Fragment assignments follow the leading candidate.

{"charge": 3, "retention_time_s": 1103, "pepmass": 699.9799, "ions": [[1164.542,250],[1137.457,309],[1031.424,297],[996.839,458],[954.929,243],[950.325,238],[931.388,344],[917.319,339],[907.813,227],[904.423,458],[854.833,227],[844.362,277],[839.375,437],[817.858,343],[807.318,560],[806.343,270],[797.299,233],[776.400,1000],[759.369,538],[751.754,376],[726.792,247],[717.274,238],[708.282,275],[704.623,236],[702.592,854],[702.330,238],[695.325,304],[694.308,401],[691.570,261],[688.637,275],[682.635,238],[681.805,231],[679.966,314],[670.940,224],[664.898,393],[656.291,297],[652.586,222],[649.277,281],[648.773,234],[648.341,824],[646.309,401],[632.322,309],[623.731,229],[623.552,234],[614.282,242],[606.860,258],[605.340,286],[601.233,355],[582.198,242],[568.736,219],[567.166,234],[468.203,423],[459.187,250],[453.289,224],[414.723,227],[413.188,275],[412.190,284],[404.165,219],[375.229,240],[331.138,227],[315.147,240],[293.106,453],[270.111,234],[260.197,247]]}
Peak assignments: 375.229: y3 | 648.341: y5 | 776.400: y6 | 1164.542: y9 | 839.375: y13++ | 293.106: b2 | 646.309: b5 | 806.343: b6 | 568.736: b9++ | 759.369: y6-NH3 | 315.147: b5-NH3++ | 459.187: b7-NH3++ | 717.274: b11-NH3++ | 797.299: b12-NH3++ | 694.308: prec-NH3+++ | 331.138: internal C[Carbamidomethyl]LG | 601.233: internal PQC[Carbamidomethyl]QS
Likeliest peptide: YEKPQC[Carbamidomethyl]QSDWQC[Carbamidomethyl]LGK[Carbamyl]K
Confidence: 80%
Alternative assignments: YEKPQC[Carbamidomethyl]QSDWQC[Carbamidomethyl]LGKK[Carbamyl] 5%; another sequence or form 15%
The peaks do not settle the modification site.

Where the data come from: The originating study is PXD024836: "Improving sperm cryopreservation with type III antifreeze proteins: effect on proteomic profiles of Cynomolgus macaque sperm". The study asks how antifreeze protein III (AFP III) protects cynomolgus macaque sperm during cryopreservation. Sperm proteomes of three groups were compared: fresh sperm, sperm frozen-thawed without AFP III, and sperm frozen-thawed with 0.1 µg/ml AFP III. Experimental condition: organism: Macaca fascicularis; material: sperm. The peptides result from digestion with trypsin. The mass spectrometer was timsTOF Pro.